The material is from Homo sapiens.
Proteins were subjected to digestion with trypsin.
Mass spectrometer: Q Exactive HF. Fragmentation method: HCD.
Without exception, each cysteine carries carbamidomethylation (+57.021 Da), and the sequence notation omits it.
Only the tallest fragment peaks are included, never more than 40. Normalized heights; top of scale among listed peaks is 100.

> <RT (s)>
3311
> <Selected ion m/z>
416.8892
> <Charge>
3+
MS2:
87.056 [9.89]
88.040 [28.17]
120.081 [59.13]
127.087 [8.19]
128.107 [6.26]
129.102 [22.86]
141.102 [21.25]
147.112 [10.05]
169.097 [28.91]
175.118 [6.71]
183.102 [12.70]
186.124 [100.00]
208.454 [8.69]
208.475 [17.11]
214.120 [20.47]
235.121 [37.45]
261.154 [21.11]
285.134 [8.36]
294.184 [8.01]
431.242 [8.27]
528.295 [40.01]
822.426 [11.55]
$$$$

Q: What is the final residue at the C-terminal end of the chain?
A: K, that is, lysine.

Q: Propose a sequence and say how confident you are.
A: NVNVFFPHFK (confidence 99%)

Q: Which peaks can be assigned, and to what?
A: a_1 at 87.056 | imm(F) at 120.081 | y_1-H2O at 129.102 | y_1 at 147.112 | a_2 at 186.124 | b_2 at 214.120 | internal PH at 235.121 | internal HF at 285.134 | y_2 at 294.184 | y_3 at 431.242 | y_4 at 528.295 | y_6 at 822.426

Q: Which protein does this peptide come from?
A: Ubiquitin-conjugating enzyme E2 variant 3 (UEVLD, Q8IX04), residues 27 to 36.

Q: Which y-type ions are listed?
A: y1, y2, y3, y4 and y6.

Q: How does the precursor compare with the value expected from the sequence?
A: Taking 416.8890 as the calculated m/z, the error equals +0.5 ppm.